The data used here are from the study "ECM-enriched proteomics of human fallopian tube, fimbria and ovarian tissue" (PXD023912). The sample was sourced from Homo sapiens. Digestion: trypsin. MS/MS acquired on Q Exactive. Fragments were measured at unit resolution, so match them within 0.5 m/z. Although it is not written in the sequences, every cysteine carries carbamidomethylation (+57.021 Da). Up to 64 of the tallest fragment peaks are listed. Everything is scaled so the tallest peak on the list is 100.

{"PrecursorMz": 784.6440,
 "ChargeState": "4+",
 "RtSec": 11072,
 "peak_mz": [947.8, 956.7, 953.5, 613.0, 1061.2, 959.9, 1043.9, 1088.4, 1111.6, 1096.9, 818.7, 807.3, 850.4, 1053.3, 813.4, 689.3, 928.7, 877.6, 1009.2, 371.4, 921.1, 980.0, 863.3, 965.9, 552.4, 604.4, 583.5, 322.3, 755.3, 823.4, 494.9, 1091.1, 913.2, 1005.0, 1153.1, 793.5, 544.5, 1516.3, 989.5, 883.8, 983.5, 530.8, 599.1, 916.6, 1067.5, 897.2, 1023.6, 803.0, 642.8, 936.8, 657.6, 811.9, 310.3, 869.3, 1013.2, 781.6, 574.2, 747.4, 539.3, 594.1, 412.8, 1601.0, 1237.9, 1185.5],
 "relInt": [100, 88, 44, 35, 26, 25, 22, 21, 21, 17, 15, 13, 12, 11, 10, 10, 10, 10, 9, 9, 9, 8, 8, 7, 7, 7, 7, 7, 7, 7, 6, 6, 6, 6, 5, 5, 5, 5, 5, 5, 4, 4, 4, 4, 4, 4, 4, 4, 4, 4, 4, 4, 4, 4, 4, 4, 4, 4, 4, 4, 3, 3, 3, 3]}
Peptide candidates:
1. LQELESLIANLGTGDEMVTDQAFEDRLK (90%)
Error: +0.9 ppm
Explained intensity: 26%
Cleavages seen: 5 of 27
Source protein: Laminin subunit gamma-1 (LAMC1, P11047)
Taxon: Homo sapiens
Residues whose order the peaks leave open: L1-L7, I8-N10, G12-T13, G14-A22, F23-K28
Identified fragments:
y17++: 956.7
y19-H2O++: 1061.2
b10+: 1111.6
y20-H2O++ or y20-NH3++: 1096.9
y6+: 807.3
b7+: 813.4
y15++: 877.6
y8-NH3+: 989.5
y18++: 1013.2